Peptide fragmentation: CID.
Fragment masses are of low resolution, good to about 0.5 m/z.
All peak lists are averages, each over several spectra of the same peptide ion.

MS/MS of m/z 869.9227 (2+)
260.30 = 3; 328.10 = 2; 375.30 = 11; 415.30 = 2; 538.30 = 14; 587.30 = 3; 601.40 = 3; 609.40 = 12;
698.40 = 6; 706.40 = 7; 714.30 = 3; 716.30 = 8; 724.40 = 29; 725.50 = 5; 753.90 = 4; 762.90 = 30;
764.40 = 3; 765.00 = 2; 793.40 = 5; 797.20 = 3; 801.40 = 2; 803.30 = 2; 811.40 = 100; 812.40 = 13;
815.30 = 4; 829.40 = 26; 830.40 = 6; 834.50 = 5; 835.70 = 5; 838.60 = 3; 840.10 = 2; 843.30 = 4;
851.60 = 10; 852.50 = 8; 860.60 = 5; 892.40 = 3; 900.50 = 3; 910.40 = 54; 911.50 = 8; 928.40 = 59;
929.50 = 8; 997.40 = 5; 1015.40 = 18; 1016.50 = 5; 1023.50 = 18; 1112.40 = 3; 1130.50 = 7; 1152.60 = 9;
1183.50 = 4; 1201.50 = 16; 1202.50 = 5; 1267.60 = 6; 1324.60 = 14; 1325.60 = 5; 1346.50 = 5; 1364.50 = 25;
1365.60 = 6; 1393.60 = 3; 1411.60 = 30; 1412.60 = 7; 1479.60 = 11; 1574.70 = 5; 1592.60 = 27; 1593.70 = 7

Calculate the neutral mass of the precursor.
1737.831 Da = 2 × (m/z − 1.00728).

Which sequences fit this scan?
DVISGDELVSDAYDLK - confident, 99%

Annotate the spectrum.
260.30 -> y2; 328.10 -> b3; 375.30 -> y3; 415.30 -> b4; 538.30 -> y4; 587.30 -> b6; 609.40 -> y5; 698.40 -> b7-H2O; 716.30 -> b7; 724.40 -> y6; 725.50 -> y6 13C; 762.90 -> y14(2+); 793.40 -> y7-H2O; 801.40 -> a8; 811.40 -> y7; 829.40 -> b8; 830.40 -> b8 13C; 892.40 -> y8-H2O; 900.50 -> a9; 910.40 -> y8; 911.50 -> y8 13C; 928.40 -> b9; 929.50 -> b9 13C; 997.40 -> b10-H2O; 1015.40 -> b10; 1016.50 -> b10 13C; 1023.50 -> y9; 1112.40 -> b11-H2O; 1130.50 -> b11; 1152.60 -> y10; 1183.50 -> b12-H2O; 1201.50 -> b12; 1202.50 -> b12 13C; 1267.60 -> y11; 1324.60 -> y12; 1325.60 -> y12 13C; 1346.50 -> b13-H2O; 1364.50 -> b13; 1365.60 -> b13 13C; 1393.60 -> y13-H2O; 1411.60 -> y13; 1412.60 -> y13 13C; 1479.60 -> b14; 1574.70 -> b15-H2O; 1592.60 -> b15; 1593.70 -> b15 13C